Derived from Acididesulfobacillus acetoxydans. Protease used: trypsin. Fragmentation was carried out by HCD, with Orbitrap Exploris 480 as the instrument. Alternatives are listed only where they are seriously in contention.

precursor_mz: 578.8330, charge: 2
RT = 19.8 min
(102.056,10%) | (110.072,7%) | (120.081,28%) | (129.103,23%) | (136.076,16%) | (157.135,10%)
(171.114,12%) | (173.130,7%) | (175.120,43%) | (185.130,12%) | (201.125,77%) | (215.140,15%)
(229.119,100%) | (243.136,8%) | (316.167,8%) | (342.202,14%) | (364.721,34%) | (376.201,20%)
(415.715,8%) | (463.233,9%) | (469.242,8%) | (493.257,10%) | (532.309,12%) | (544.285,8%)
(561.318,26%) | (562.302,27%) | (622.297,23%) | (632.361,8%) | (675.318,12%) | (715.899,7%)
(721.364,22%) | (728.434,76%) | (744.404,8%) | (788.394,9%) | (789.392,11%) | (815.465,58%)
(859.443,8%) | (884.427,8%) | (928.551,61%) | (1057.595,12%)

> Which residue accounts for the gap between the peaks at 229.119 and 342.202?
The difference is 113.083, which corresponds to leucine or isoleucine (L/I), residue mass 113.084.

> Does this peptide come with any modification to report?
No modifications to list.

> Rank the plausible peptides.
VELSPVNASLK
Est. probability: 99%

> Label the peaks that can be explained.
b2 = 229.119; a2 = 201.125; y7 = 728.434; y9 = 928.551; y8 = 815.465; y7 2+ = 364.721; y1-H2O = 129.103; EL-CO internal = 215.140; b3 = 342.202; y5 = 532.309; y10 = 1057.595; immonium E = 102.056; PVNAS internal = 469.242; EL internal = 243.136
Further peaks fit a co-eluting peptide: GDTYVEFGGGR, charge 2, m/z 579.27; its peaks: y1 = 175.120; y5 = 493.257; y6 = 622.297; y7 = 721.364; y8 = 884.427